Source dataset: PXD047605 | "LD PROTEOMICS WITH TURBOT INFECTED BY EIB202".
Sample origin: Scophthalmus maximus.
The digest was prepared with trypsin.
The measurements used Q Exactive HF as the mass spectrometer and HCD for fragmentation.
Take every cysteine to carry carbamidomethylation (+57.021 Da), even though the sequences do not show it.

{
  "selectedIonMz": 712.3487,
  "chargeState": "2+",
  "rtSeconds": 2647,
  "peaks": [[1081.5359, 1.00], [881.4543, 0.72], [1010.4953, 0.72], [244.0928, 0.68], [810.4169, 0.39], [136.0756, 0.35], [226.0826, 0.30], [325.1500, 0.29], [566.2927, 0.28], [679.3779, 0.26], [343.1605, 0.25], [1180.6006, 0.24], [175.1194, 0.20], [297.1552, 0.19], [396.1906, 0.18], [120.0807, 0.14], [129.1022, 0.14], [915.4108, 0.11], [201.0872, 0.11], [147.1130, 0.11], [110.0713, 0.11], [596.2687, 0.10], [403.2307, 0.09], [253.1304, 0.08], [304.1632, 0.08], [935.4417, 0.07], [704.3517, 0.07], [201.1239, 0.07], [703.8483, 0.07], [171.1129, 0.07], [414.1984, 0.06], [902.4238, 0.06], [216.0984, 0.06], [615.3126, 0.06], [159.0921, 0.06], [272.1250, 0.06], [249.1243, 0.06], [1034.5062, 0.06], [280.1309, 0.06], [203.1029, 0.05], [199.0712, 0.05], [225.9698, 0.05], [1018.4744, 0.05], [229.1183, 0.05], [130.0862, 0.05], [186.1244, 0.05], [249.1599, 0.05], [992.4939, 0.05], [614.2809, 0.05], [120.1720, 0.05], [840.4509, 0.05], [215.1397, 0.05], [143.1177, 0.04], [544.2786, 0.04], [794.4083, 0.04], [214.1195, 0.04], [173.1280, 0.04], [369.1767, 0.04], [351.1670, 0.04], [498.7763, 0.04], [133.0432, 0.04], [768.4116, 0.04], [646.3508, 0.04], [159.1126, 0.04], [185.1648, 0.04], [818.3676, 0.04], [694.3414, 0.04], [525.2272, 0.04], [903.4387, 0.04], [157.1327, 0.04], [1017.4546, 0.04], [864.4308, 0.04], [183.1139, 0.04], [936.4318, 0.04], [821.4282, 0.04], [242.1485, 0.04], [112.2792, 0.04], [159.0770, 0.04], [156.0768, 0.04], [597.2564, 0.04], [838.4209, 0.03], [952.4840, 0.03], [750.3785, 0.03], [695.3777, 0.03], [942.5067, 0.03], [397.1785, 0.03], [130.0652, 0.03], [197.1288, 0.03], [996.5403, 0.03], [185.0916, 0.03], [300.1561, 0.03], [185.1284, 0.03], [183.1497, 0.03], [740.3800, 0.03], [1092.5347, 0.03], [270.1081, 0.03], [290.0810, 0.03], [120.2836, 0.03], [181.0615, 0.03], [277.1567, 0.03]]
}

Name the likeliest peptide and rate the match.
ENVAEAMIYVER
Estimated probability: 99%
Also possible: n/a

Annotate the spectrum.
175.1194 [y1] | 304.1632 [y2] | 403.2307 [y3] | 566.2927 [y4] | 679.3779 [y5] | 810.4169 [y6] | 881.4543 [y7] | 1010.4953 [y8] | 1081.5359 [y9] | 1180.6006 [y10] | 244.0928 [b2] | 343.1605 [b3] | 414.1984 [b4] | 614.2809 [b6] | 864.4308 [y7-NH3] | 992.4939 [y8-H2O] | 226.0826 [b2-H2O] | 325.1500 [b3-H2O] | 396.1906 [b4-H2O] | 525.2272 [b5-H2O] | 596.2687 [b6-H2O] | 597.2564 [b6-NH3] | 216.0984 [a2] | 143.1177 [int VA-CO] | 171.1129 [int VA] | 186.1244 [int NV-CO] | 201.0872 [int AE] | 201.1239 [int VE-CO] | 214.1195 [int NV] | 229.1183 [int VE] | 249.1599 [int IY-CO] | 272.1250 [int AEA] | 277.1567 [int IY] | 300.1561 [int VAE] | 136.0756 [imm Y]

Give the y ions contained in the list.
y1, y2, y3, y4, y5, y6, y7, y8, y9 and y10.

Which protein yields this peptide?
Inter-alpha-trypsin inhibitor heavy chain H3 (SMAX5B_014279, A0A2U9BH13), residues 356 to 367; the same sequence is also encoded elsewhere (other genes: 1).